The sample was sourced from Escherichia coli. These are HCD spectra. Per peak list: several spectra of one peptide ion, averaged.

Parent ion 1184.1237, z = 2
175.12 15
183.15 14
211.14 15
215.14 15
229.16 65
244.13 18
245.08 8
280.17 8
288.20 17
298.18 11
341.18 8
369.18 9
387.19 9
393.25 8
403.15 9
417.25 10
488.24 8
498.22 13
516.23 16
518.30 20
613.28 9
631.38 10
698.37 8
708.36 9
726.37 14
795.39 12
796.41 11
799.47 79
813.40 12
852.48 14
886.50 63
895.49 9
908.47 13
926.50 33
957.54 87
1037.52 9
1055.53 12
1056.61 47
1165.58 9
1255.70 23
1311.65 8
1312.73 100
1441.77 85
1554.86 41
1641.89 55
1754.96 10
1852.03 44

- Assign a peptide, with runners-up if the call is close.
  LGTDEPLSLEGAQVASPALTELR
Assignment confidence: firm, 99%

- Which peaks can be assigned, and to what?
  175.12: y1, 183.15: internal PL-CO, 211.14: internal PL, 215.14: internal LT, 245.08: internal DE, 280.17: internal PLS-H2O, 288.20: y2, 298.18: internal PLS, 369.18: b4-H2O, 387.19: b4, 403.15: internal GTDE, 417.25: y3, 488.24: a5, 498.22: b5-H2O, 516.23: b5, 518.30: y4, 613.28: b6, 631.38: y5, 698.37: a7, 708.36: b7-H2O, 726.37: b7, 795.39: b8-H2O, 799.47: y7, 813.40: b8, 886.50: y8, 908.47: b9-H2O, 957.54: y9, 1037.52: b10-H2O, 1055.53: b10, 1056.61: y10, 1165.58: b12-H2O, 1255.70: y12, 1311.65: b13, 1312.73: y13, 1441.77: y14, 1554.86: y15, 1641.89: y16, 1754.96: y17, 1852.03: y18